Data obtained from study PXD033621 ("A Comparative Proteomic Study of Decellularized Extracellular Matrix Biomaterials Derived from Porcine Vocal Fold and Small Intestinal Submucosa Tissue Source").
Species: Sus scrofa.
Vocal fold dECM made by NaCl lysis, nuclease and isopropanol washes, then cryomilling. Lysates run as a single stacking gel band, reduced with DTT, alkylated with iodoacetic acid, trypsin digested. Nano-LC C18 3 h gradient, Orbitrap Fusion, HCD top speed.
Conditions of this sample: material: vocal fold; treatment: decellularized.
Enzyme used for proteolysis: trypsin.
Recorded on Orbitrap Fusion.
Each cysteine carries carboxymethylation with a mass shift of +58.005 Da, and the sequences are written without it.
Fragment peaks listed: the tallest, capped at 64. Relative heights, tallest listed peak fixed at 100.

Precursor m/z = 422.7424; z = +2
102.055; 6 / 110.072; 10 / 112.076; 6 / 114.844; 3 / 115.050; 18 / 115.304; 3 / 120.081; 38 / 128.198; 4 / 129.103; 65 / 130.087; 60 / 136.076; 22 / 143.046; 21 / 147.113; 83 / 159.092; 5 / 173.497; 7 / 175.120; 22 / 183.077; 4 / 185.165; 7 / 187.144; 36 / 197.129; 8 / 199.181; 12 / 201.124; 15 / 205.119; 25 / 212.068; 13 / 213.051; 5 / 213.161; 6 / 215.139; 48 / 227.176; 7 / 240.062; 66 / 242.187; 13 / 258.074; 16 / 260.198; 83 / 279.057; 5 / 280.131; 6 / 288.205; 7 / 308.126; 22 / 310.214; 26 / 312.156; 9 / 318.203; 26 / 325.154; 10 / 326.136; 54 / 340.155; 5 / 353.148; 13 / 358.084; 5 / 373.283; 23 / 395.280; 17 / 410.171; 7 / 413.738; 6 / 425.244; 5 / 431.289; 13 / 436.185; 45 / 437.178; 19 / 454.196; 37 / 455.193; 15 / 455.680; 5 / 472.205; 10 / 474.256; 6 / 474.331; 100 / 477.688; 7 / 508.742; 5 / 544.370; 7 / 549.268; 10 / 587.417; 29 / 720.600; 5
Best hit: [+27.9949]-NDITLLK
Assignment confidence: uncertain, 45%
Close rivals: [+27.9949]-NDLTLLK, uncertain, 45%
Annotation (top candidate): 115.050 (a1), 129.103 (y1-H2O), 130.087 (y1-NH3), 143.046 (b1), 147.113 (y1), 187.144 (IT-CO internal), 197.129 (IT-H2O internal), 199.181 (LL-CO internal), 215.139 (IT internal), 227.176 (LL internal), 240.062 (b2-H2O), 242.187 (y2-H2O), 258.074 (b2), 260.198 (y2), 353.148 (b3-H2O), 373.283 (y3), 413.738 (prec-H2O^2), 454.196 (b4-H2O), 472.205 (b4), 474.331 (y4), 587.417 (y5)